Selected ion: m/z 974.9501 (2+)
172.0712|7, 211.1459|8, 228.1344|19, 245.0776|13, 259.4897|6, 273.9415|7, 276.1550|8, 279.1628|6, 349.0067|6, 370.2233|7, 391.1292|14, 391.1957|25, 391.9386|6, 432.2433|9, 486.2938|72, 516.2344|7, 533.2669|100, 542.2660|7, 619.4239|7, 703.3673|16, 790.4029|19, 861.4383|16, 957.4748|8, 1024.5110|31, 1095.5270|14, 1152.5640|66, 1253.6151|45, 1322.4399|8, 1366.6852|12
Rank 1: SSSM(ox)SSLTGAYASGIPSSSR (high)
Modified residues: oxidation on M4 | Calculated monoisotopic mass: 1947.8844 Da | Precursor mass error: +0.6 ppm | Share of listed intensity explained: 60% | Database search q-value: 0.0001 | Source protein: Nuclear envelope pore membrane protein POM 121 (POM121, Q96HA1) | Organism: Homo sapiens | Order not fixed by the main ion series: S1-S6, G14-I15, P16-R20
Identified fragments:
mz,ion
391.1292,b4-18
516.2344,y5-17
533.2669,y5
703.3673,y7
790.4029,y8
861.4383,y9
1024.5110,y10
1095.5270,y11
1152.5640,y12
1253.6151,y13
1366.6852,y14

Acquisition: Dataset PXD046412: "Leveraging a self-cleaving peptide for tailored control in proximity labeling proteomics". Sample origin: Homo sapiens. Proteolytic enzyme: trypsin. Note that the instrument was Q Exactive HF. The peak lists were processed by MaxQuant, which moves fragments of known charge to their 1+ m/z.